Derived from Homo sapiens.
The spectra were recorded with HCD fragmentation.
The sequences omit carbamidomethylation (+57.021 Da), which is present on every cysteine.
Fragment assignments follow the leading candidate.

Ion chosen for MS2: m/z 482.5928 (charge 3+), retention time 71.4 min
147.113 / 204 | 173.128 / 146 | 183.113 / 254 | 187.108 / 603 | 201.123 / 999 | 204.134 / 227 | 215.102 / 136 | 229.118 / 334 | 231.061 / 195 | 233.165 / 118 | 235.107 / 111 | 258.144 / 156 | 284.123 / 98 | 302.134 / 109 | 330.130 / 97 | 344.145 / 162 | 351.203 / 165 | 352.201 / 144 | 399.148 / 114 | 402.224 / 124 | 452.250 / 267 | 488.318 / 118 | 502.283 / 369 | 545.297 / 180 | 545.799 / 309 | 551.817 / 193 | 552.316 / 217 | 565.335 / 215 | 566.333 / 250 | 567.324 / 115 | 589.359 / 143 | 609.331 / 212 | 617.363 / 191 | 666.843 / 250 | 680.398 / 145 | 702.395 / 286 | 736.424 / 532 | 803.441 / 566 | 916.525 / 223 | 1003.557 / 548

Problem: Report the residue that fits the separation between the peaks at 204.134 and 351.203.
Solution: The spacing comes out at 147.069. That corresponds to phenylalanine (F), residue mass 147.068.

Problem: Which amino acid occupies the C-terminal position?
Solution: K, lysine.

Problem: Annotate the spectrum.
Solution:
mz,ion
147.113,y1
204.134,y2
351.203,y3
452.250,y4
565.335,y5
702.395,y6
803.441,y7
402.224,y7^2
916.525,y8
1003.557,y9
502.283,y9^2
551.817,y10^2
609.331,y11^2
666.843,y12^2
229.118,b2
344.145,b3
187.108,y2-17
201.123,a2
215.102,DV internal
231.061,DD internal
284.123,DVS-18 internal
302.134,DVS internal
330.130,DDV internal
352.201,LTH internal
552.316,y10^2 iso1

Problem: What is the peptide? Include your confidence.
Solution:
* LDDVSLTHLTFGK: secure